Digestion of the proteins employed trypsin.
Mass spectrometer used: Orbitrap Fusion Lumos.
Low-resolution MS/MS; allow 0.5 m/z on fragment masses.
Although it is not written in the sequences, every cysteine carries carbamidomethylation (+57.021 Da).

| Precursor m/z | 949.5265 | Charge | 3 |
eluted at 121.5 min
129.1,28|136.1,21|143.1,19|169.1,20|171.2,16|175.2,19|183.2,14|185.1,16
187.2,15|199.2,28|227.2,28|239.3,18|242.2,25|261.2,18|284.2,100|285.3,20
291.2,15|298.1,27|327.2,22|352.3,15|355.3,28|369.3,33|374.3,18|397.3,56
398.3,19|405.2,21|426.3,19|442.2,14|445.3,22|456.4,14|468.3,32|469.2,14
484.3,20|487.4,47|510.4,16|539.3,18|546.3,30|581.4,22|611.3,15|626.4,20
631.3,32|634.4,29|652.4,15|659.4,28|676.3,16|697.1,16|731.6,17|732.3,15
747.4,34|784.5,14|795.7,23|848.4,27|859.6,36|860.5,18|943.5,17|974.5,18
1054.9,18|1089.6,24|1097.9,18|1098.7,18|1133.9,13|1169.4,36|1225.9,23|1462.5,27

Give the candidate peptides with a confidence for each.
GLILIAASFEQLKPYIDDSILTAAQR
Estimated confidence: 99%

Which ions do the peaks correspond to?
imm. Y 136.1; a2 143.1; b2 171.2; y1 175.2; b3 284.2; a4 369.3; y3 374.3; b4 397.3; b4 13C 398.3; y4 445.3; b5 510.4; y5 546.3; b6 581.4; b7-H2O 634.4; b7 652.4; y6 659.4; y8 859.6; y8 13C 860.5; precursor-H2O^3 943.5; y9 974.5; y18^2 1054.9; y10 1089.6; y20^2 1133.9; y21^2 1169.4; y22^2 1225.9

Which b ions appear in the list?
b2, b3, b4, b5, b6 and b7.

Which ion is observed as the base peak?
m/z 284.2 represents b3, namely the first 3 residues (GLI), charge 1+.

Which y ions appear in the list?
y1, y3, y4, y5, y6, y8, y9, y10, y18, y20, y21 and y22.

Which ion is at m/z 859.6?
Ion y8 is the peak at m/z 859.6: the last 8 residues (SILTAAQR), charge 1+.